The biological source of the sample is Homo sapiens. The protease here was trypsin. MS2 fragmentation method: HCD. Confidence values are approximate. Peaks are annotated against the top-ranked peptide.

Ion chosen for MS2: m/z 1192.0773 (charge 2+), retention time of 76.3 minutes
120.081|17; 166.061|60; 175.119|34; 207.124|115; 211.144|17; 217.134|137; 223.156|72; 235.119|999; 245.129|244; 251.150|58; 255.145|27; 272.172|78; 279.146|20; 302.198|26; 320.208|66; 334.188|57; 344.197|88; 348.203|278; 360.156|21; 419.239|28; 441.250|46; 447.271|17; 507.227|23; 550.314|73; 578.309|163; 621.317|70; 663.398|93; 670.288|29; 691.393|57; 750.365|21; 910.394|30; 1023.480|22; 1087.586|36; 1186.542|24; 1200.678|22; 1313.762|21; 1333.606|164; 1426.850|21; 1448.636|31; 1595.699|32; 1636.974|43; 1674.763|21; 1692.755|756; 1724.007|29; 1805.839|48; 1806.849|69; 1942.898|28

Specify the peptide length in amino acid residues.
The peptide is 19 residues long.

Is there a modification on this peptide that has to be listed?
Modified: yes (carbamidomethylation on C13).

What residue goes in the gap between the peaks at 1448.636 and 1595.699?
The step is 147.063; phenylalanine (F) has residue mass 147.068 and matches it.

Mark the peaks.
175.119 (y1) | 272.172 (y2) | 419.239 (y3) | 621.317 (y5) | 750.365 (y6) | 910.394 (y7) | 1023.480 (y8) | 1186.542 (y9) | 1333.606 (y10) | 1448.636 (y11) | 1595.699 (y12) | 1692.755 (y13) | 1805.839 (y14) | 1942.898 (y15) | 245.129 (b2) | 344.197 (b3) | 441.250 (b4) | 578.309 (b5) | 691.393 (b6) | 255.145 (y2-17) | 217.134 (a2) | 550.314 (a5) | 663.398 (a6) | 207.124 (internal PH-28) | 211.144 (internal IP) | 223.156 (internal HI-28) | 235.119 (internal PH) | 251.150 (internal HI) | 334.188 (internal VPH) | 348.203 (internal PHI) | 360.156 (internal PFD) | 447.271 (internal VPHI) | 507.227 (internal PFDF) | 670.288 (internal PFDFY) | 120.081 (imm. F) | 1806.849 (y14 13C)

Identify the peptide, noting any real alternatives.
* PFVPHIPFDFYLC[+57.0215]EMAFPR	almost certain, 99%

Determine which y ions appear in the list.
y1, y2, y3, y5, y6, y7, y8, y9, y10, y11, y12, y13, y14 and y15.

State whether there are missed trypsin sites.
None.

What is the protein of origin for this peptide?
Interleukin enhancer-binding factor 2 (ILF2, Q12905), residues 25 to 43.